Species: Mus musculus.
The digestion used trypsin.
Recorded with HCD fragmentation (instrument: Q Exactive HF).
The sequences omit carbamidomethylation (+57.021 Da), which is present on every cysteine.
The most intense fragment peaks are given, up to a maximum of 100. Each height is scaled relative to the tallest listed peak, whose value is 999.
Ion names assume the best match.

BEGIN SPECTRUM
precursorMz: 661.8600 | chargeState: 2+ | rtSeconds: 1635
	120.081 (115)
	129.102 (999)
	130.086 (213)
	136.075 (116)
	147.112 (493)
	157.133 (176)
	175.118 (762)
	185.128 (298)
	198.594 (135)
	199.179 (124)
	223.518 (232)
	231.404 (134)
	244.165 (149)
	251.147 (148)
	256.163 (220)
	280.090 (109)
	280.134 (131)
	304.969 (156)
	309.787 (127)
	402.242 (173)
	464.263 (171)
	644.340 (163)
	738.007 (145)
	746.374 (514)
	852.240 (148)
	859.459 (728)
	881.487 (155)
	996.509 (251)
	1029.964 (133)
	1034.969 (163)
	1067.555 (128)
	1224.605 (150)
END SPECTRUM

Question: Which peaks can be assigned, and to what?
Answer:
ion	m/z
y1	175.118
y3	402.242
y6	746.374
y7	859.459
y8	996.509
y9	1067.555
b2	185.128
b3	256.163
b5	464.263
a2	157.133
int HL	251.147

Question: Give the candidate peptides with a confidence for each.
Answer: IAAAHLQTDVQR
Confidence: very high